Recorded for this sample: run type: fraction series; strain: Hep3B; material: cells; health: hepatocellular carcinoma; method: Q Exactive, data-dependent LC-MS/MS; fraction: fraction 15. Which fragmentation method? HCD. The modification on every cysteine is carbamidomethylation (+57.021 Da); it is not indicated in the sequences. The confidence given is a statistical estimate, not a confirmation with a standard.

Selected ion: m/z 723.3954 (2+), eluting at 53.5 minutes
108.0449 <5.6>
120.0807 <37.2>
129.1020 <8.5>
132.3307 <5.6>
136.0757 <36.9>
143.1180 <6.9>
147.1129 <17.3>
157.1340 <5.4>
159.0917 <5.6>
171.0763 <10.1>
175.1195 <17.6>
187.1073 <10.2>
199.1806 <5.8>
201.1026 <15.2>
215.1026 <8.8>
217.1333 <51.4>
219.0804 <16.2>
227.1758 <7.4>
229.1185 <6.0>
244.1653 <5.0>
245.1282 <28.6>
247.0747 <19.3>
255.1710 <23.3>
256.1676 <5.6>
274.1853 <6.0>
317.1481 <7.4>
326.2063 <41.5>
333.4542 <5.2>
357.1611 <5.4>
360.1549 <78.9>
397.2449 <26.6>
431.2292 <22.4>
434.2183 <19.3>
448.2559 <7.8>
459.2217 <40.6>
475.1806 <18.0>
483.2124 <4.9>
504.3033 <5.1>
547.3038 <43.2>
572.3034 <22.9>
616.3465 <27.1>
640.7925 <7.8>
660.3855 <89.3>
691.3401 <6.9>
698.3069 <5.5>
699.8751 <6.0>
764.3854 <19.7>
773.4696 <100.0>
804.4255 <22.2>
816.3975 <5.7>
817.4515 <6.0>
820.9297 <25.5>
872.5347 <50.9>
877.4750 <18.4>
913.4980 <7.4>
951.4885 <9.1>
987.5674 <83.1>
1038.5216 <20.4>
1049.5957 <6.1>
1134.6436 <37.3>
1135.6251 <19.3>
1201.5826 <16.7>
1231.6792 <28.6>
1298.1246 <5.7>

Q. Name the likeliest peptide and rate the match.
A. VDPFDVLILCVR
Est. probability: 99%

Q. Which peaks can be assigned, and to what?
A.
773.4696,y6
660.3855,y5
987.5674,y8
360.1549,internal DPF
217.1333,internal PF-CO
872.5347,y7
547.3038,y4
459.2217,b4
1134.6436,y9
120.0807,F immonium
245.1282,internal PF
1231.6792,y10
616.3465,y10²⁺
572.3034,internal PFDVL
431.2292,a4
434.2183,y3
475.1806,internal DPFD
175.1195,y1
187.1073,a2
215.1026,b2
227.1758,internal LI
274.1853,y2
199.1806,internal LI-CO

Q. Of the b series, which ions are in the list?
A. b2 and b4.

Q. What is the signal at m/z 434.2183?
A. The signal at m/z 434.2183 is annotated y3: the last 3 residues (CVR), charge 1+.

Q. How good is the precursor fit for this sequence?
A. Calculated m/z 723.3947 implies an error of +1.0 ppm.